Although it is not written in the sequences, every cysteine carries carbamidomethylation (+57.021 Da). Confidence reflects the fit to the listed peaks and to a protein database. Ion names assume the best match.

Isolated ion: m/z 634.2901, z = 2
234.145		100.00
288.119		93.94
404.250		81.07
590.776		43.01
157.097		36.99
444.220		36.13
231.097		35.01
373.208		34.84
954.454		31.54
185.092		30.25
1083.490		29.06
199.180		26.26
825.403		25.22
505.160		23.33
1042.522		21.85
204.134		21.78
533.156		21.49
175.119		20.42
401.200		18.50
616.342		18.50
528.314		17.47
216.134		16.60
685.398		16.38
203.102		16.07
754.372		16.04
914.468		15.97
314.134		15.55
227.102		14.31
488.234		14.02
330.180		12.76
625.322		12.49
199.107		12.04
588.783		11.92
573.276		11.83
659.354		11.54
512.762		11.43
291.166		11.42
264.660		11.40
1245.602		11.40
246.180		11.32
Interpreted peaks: 204.134 (y2+), 291.166 (y3+), 754.372 (y7+), 825.403 (y8+), 954.454 (y9+), 1083.490 (y10+), 590.776 (y11++), 185.092 (b2+), 314.134 (b3+), 157.097 (a2+)
Hits: {"SPEEAELQASGK with a sodium ion in place of a proton (+21.982 Da); the site is not settled": "90%"}
From protein: Large ribosomal subunit protein bL9 (rplI, Q5LR48) | Location: 147-158 | Protein's organism: Ruegeria pomeroyi

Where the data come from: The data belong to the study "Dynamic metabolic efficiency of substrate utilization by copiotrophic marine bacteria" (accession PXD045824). Organisms in this study: Alteromonas macleodii and Ruegeria pomeroyi DSS-3. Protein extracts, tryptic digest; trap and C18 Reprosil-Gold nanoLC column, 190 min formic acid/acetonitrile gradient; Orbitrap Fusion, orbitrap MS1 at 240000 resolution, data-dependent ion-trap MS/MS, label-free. Recorded for this sample: strain: DSS-3; material: cells; medium: acetate. Digestion of the proteins employed trypsin. Acquisition instrument: Orbitrap Fusion.